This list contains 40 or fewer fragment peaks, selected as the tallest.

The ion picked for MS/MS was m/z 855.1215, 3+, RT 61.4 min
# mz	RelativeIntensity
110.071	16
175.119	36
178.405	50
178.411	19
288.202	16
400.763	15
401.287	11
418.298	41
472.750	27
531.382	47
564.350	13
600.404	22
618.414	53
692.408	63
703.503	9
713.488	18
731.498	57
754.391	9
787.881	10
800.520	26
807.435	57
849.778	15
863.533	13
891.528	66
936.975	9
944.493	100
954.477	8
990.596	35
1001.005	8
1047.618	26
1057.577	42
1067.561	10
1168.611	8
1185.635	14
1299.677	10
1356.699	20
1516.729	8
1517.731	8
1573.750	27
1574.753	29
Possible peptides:
#1 [TMTpro]-LISLC[Carbamidomethyl]VGC[Carbamidomethyl]GNQIHDQYILR (0.99)
Matched intensity: 83%
Backbone bonds with an ion: 18 of 18
Observed mass: 2562.343 Da
Residues the ladder does not order: none
Peak identities: 110.071 -> immonium H | 175.119 -> y1 | 288.202 -> y2 | 401.287 -> y3 | 418.298 -> b1 | 472.750 -> y7^2+ | 531.382 -> b2 | 564.350 -> y4 | 600.404 -> b3-H2O | 618.414 -> b3 | 692.408 -> y5 | 703.503 -> a4 | 713.488 -> b4-H2O | 731.498 -> b4 | 807.435 -> y6 | 863.533 -> a5 | 891.528 -> b5 | 944.493 -> y7 | 990.596 -> b6 | 1047.618 -> b7 | 1057.577 -> y8 | 1168.611 -> y9-NH3 | 1185.635 -> y9 | 1299.677 -> y10 | 1356.699 -> y11 | 1516.729 -> y12 | 1517.731 -> y12 13C | 1573.750 -> y13 | 1574.753 -> y13 13C

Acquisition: The sample was obtained from Homo sapiens. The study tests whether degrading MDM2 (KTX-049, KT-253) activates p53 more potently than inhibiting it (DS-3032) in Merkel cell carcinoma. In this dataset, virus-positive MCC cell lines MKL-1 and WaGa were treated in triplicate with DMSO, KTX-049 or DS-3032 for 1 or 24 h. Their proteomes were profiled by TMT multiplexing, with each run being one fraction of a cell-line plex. Proteolysis: trypsin. The instrument was Orbitrap Fusion Lumos, and the fragmentation method was HCD.